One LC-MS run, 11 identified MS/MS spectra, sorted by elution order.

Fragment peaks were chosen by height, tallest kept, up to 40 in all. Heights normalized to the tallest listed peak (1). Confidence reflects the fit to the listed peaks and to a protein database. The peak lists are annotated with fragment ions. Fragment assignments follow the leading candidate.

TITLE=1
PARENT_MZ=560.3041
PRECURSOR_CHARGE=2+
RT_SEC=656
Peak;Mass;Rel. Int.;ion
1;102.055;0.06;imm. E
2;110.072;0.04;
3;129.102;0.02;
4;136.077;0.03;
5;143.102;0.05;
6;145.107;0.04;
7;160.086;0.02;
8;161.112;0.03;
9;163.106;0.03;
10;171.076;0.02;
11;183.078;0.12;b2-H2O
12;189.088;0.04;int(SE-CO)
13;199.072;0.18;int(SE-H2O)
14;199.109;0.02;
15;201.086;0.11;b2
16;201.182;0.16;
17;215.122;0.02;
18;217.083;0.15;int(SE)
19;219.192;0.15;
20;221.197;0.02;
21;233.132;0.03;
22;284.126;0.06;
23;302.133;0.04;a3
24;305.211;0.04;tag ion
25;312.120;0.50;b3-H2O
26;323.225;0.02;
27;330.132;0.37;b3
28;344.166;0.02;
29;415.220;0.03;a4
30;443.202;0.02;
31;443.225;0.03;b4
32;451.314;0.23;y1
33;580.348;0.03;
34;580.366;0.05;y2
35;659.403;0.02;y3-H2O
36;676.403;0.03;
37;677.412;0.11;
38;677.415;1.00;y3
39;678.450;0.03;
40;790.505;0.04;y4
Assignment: [Acetyl]-ASEIPEK[iTRAQ8plex]
ID confidence: almost certain, 99%
Close rivals: nothing close

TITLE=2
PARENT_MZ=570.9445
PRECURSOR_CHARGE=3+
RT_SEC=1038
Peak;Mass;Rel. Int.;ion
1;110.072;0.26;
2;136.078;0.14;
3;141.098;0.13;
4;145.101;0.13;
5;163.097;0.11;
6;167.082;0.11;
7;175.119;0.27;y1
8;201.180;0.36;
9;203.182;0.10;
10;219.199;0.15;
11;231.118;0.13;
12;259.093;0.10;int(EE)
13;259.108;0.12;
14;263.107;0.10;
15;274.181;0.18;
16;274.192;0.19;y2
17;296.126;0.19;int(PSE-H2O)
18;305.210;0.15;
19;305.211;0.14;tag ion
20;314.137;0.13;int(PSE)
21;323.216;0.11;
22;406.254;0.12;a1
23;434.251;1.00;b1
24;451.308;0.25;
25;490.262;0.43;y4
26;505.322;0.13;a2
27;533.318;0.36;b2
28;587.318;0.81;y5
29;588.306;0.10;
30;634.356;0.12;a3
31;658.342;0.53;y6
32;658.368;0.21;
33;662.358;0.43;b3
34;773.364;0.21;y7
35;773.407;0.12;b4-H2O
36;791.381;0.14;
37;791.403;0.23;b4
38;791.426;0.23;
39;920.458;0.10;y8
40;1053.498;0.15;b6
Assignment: [iTRAQ8plex]-EVEEFDAPSEVR
ID confidence: almost certain, 99%
Close rivals: nothing close

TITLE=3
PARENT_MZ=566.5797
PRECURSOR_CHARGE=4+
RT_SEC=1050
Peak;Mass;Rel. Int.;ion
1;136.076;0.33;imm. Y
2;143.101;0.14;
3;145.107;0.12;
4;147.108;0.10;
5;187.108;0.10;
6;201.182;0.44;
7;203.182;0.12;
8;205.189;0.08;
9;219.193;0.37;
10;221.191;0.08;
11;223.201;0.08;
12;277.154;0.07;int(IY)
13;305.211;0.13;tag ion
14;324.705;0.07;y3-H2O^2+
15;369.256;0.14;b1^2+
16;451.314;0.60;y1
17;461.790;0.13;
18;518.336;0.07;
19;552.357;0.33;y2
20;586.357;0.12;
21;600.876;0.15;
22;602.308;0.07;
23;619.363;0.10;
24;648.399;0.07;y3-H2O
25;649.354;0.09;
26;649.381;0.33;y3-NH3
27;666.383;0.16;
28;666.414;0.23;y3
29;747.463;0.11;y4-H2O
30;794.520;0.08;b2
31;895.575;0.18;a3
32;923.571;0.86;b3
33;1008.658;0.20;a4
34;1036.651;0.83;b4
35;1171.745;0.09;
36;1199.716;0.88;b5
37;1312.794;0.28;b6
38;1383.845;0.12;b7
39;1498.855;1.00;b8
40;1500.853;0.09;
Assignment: [iTRAQ8plex]-K[iTRAQ8plex]GEIYLADVNTK[iTRAQ8plex]
ID confidence: almost certain, 99%
Close rivals: nothing close

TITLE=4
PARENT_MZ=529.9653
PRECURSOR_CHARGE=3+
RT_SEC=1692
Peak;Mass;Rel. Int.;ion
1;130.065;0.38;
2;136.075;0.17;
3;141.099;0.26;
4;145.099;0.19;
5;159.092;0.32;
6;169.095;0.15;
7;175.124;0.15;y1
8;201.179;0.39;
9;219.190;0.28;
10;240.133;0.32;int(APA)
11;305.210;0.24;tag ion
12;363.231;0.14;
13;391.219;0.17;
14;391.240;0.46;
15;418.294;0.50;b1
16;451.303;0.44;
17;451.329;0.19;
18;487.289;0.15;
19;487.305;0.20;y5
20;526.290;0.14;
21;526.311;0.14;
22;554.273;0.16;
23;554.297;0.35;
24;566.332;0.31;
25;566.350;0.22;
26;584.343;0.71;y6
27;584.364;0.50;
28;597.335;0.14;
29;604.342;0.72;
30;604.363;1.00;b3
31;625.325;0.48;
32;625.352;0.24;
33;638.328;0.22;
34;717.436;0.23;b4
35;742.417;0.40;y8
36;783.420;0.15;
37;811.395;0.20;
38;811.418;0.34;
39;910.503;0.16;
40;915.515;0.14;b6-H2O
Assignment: [iTRAQ8plex]-LADLESAPAAVAR
ID confidence: almost certain, 99%
Close rivals: nothing close

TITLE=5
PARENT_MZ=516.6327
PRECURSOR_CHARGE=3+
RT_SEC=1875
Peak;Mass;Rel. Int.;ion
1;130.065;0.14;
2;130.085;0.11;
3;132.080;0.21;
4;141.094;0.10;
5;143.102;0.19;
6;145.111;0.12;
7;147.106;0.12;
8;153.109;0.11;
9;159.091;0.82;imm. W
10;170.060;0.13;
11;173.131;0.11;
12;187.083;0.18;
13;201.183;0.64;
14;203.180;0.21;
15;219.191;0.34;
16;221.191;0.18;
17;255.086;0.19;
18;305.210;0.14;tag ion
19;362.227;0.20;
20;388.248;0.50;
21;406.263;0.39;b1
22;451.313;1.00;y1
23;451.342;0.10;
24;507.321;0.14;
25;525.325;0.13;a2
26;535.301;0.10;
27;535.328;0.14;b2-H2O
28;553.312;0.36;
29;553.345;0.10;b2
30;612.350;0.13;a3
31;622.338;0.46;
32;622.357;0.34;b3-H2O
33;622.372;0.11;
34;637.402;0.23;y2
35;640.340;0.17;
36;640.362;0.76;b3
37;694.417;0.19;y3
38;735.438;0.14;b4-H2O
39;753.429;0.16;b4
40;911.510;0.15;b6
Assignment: [iTRAQ8plex]-TFSLTGWK[iTRAQ8plex]
ID confidence: almost certain, 99%
Close rivals: nothing close

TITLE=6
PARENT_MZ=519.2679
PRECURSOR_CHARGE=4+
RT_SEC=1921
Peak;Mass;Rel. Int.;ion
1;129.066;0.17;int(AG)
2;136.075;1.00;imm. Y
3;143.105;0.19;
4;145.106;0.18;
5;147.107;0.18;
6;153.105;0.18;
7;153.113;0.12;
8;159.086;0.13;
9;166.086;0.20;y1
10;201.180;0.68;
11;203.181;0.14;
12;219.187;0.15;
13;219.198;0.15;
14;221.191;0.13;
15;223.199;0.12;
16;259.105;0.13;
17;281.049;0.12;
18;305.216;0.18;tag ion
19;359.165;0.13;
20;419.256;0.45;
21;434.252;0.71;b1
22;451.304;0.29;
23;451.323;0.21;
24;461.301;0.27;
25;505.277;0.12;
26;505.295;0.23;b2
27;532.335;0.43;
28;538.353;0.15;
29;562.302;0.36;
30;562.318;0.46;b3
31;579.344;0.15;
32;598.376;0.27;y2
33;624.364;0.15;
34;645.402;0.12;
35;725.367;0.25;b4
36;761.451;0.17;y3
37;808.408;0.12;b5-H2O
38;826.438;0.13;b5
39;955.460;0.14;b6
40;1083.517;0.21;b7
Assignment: [iTRAQ8plex]-EAGYTEQMVYK[iTRAQ8plex]F
ID confidence: almost certain, 99%
Close rivals: nothing close

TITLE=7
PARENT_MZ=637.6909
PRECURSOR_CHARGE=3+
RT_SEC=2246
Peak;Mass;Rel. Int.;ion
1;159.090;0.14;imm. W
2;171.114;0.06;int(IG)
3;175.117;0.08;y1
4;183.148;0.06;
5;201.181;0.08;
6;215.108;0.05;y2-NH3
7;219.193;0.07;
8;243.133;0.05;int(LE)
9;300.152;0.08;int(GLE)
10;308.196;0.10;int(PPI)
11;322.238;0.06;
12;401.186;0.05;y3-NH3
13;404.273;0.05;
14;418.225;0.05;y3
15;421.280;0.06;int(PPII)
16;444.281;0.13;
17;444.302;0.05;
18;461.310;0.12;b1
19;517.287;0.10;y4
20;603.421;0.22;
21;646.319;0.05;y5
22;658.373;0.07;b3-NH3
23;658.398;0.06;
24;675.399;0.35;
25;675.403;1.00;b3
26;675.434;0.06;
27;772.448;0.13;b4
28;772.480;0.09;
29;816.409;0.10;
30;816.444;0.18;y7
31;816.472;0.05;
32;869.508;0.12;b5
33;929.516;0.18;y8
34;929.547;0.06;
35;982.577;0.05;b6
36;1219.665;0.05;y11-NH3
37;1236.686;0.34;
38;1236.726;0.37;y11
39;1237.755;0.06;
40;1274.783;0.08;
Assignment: [iTRAQ8plex]-RVDPPIIGLEVWGR
ID confidence: almost certain, 99%
Close rivals: nothing close

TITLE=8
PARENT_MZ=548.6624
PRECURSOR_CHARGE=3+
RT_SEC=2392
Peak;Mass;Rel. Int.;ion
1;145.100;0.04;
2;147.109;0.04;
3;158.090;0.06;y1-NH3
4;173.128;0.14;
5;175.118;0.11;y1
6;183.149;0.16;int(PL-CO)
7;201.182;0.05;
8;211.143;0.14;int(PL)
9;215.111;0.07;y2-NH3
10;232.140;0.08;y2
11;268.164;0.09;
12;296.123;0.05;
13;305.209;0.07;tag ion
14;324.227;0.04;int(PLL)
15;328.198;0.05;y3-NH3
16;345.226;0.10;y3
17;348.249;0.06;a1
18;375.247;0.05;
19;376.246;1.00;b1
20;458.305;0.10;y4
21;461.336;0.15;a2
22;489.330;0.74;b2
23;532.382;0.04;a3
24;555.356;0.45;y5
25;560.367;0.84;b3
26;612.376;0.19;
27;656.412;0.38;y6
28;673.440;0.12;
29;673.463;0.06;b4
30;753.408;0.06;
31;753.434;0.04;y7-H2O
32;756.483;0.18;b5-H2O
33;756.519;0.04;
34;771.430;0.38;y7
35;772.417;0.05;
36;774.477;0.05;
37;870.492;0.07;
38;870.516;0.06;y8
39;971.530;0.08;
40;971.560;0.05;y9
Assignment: [iTRAQ8plex]-AIALTVDTPLLGR
ID confidence: almost certain, 99%
Close rivals: nothing close

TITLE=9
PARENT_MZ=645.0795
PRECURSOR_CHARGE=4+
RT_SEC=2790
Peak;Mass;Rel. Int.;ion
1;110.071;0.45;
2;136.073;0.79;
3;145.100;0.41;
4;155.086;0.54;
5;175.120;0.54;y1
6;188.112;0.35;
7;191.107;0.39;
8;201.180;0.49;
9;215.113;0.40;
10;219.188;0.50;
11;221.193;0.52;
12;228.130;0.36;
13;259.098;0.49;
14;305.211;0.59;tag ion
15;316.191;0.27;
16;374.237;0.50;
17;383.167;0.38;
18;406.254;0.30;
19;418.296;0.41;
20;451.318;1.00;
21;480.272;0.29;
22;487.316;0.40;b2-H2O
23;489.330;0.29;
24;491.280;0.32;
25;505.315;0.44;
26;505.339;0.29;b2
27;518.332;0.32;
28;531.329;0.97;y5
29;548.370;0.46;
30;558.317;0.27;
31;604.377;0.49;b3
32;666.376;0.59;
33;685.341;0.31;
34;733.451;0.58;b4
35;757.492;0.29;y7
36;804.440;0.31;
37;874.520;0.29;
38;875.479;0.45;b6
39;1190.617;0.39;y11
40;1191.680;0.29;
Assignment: [iTRAQ8plex]-SLVEAAC[Carbamidomethyl]PGVVSC[Carbamidomethyl]ADILTLAAR
ID confidence: highly likely, 90%
Close rivals: nothing close

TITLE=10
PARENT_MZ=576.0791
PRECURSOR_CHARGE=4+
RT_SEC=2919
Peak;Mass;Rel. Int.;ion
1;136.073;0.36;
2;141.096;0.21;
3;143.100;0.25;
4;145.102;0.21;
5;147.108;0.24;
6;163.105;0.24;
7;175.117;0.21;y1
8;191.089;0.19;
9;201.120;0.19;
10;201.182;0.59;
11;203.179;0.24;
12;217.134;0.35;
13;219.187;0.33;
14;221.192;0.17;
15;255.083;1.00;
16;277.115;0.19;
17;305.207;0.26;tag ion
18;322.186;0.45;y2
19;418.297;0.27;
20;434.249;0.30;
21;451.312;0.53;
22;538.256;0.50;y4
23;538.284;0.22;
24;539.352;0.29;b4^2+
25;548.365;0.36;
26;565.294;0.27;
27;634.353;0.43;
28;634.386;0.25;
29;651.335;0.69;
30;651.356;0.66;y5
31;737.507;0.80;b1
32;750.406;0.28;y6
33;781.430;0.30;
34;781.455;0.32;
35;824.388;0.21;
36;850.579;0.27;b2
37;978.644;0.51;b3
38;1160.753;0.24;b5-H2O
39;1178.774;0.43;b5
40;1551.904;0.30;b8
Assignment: [iTRAQ8plex]-K[iTRAQ8plex]IQVTPFEVLSEFR
ID confidence: almost certain, 99%
Close rivals: nothing close

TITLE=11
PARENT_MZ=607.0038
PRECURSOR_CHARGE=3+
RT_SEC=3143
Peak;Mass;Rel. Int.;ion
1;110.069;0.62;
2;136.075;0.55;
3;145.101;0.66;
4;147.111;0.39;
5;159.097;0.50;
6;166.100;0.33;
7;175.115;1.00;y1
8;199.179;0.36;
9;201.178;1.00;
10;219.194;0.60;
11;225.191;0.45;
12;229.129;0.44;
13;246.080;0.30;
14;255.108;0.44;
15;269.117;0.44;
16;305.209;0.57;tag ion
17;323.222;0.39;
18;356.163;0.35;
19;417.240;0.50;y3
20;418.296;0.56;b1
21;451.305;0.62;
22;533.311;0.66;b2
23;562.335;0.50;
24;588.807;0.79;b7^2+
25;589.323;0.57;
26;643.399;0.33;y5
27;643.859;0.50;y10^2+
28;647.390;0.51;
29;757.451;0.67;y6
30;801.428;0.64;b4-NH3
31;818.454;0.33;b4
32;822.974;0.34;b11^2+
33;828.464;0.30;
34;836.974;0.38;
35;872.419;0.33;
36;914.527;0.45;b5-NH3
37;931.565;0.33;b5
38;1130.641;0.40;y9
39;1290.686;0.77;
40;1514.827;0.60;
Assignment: [iTRAQ8plex]-LDRELMNLILER
ID confidence: almost certain, 99%
Close rivals: nothing close

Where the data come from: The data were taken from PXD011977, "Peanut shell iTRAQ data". The sample was sourced from Arachis hypogaea. Cleavage enzyme: trypsin. Mass spectrometer used: TripleTOF 5600.